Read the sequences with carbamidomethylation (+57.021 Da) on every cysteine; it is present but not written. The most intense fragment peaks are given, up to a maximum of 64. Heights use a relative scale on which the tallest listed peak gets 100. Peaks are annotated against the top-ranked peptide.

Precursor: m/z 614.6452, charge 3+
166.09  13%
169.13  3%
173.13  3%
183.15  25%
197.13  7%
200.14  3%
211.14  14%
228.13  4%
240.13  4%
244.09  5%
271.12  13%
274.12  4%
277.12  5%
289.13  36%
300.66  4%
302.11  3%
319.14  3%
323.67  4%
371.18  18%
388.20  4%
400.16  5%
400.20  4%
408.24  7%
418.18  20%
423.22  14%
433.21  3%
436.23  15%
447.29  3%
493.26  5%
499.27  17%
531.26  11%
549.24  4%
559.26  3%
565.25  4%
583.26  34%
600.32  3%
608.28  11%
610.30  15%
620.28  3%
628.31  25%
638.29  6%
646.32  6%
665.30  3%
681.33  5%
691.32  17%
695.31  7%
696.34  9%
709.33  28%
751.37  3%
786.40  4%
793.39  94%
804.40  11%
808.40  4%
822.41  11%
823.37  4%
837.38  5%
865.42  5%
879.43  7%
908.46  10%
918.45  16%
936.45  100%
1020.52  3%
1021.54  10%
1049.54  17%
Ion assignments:
166.09 → y1
183.15 → internal IP-28
211.14 → internal IP
228.13 → internal AVG
274.12 → internal IC
277.12 → y2-18
289.13 → internal CK
371.18 → internal PIC
400.16 → internal CKE-18
408.24 → a5
418.18 → internal CKE
423.22 → y3
436.23 → b5
493.26 → b6
499.27 → internal PICK
531.26 → internal ICKE
565.25 → y4-18
583.26 → y4
608.28 → b7
628.31 → internal PICKE
681.33 → a8
691.32 → b8-18
696.34 → y5
709.33 → b8
793.39 → y6
804.40 → b9-18
822.41 → b9
879.43 → b10
908.46 → a11
918.45 → b11-18
936.45 → b11
1020.52 → y9
1021.54 → a12
1049.54 → b12
Best hit: AAVGHGDTIGGIPICKEF
Estimated probability: 0.99
Mods: only the fixed ones | Monoisotopic mass: 1840.9142 Da | Precursor error: -0.2 ppm | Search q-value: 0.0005 | Neutral mass: 1840.914 Da

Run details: The sample was prepared from Caenorhabditis elegans. Recorded for this sample: strain: syp-4::ha(ie29); gfp::cosa-1(meIs8); genotype: HA-tagged SYP-4, GFP-tagged COSA-1; material: meiotic nuclei from germline; time: young adult (48 hours after L1); medium: peptone-enriched nematode growth medium with E. coli OP50; treatment: bait: anti-HA antibody (SYP-4::HA); extract: anti-HA immunoprecipitation, in-gel digestion. Protease: chymotrypsin.